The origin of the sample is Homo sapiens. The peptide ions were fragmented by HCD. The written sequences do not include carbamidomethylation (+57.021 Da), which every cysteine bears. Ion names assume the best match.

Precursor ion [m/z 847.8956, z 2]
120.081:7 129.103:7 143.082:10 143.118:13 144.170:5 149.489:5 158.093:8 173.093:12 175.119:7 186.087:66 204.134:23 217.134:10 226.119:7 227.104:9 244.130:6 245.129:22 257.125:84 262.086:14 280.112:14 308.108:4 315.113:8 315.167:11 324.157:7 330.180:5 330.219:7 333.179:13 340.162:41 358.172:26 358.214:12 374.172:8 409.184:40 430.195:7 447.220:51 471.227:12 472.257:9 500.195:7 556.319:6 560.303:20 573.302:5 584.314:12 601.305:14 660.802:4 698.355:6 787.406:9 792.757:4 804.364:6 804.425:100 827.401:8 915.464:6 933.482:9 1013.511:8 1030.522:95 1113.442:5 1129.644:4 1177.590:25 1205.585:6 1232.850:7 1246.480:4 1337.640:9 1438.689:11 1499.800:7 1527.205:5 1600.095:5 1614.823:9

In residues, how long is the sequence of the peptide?
Residue count: 15.

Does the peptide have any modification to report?
Yes, modified as follows: carbamylation on the N-terminus.

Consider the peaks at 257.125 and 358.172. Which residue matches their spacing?
The residue mass of threonine (T) is 101.048, which matches the gap of 101.047.

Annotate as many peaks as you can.
204.134 is y2 | 333.179 is y3 | 447.220 is y4 | 560.303 is y5 | 804.425 is y7 | 1030.522 is y9 | 1177.590 is y10 | 186.087 is b2 | 257.125 is b3 | 358.172 is b4 | 129.103 is y1-H2O | 315.167 is y3-H2O | 430.195 is y4-NH3 | 787.406 is y7-NH3 | 915.464 is y8-H2O | 660.802 is y11-NH3++ | 340.162 is b4-H2O | 500.195 is b5-H2O | 158.093 is a2 | 330.180 is a4 | 143.082 is internal AA | 173.093 is internal AT | 217.134 is internal FP-CO | 226.119 is internal AAT-H2O | 227.104 is internal PE | 244.130 is internal AAT | 245.129 is internal FP | 262.086 is internal TC | 280.112 is internal CF-CO | 308.108 is internal CF | 324.157 is internal PEP | 358.214 is internal PFI | 374.172 is internal FPE | 471.227 is internal FPEP | 472.257 is internal PFIN | 698.355 is internal PEPFIN | 120.081 is imm. F

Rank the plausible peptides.
#1 (+43.01)-AAATCFPEPFINEGK 99%

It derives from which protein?
ATP-dependent RNA helicase A (DHX9, Q08211), residues 884 to 898.